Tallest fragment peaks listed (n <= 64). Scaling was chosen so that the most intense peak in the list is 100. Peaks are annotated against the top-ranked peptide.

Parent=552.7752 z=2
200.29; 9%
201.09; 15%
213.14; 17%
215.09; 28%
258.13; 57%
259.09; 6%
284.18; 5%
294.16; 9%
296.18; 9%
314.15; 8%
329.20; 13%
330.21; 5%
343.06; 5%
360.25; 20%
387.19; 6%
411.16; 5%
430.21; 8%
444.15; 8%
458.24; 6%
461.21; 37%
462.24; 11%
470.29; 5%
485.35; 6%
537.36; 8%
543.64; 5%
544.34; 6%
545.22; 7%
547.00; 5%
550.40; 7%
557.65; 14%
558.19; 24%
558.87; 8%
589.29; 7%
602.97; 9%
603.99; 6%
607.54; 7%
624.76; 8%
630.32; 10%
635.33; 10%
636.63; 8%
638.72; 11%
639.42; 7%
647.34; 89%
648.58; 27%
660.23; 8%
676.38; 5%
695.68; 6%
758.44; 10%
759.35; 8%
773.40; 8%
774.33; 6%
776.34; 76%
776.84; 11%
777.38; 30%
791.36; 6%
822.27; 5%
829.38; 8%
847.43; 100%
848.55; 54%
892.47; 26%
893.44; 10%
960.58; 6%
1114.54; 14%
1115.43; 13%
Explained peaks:
360.25 → y3
461.21 → y4
647.34 → y5
776.34 → y6
847.43 → y7
960.58 → y8
258.13 → b3
329.20 → b4
458.24 → b5
444.15 → y4-NH3
630.32 → y5-NH3
758.44 → y6-H2O
829.38 → y7-H2O
430.21 → a5
462.24 → y4 13C
848.55 → y7 13C
Ranking:
* SGLAEWTGQR 99%
Modified residues: none | Theoretical neutral mass: 1103.5360 Da | Bond coverage: 6 of 9 | Species: Arabidopsis thaliana | Measured neutral mass: 1103.536 Da | Cleavage: one end was not made by the enzyme | Stretches of unproven order: S1-G2, G8-R10

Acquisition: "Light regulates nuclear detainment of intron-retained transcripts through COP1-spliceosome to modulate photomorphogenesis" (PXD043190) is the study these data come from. Derived from Arabidopsis thaliana. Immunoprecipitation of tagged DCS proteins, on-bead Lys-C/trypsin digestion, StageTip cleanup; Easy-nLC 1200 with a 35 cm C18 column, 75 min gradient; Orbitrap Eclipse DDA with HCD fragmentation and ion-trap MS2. Conditions of this sample: genotype: DCS6 overexpression (YFP tag); treatment: immunoprecipitation bait DCS6 (YFP tag). Enzyme used for proteolysis: trypsin. Tandem mass spectra were obtained by HCD. The fragment scans are low resolution (about ±0.5 m/z).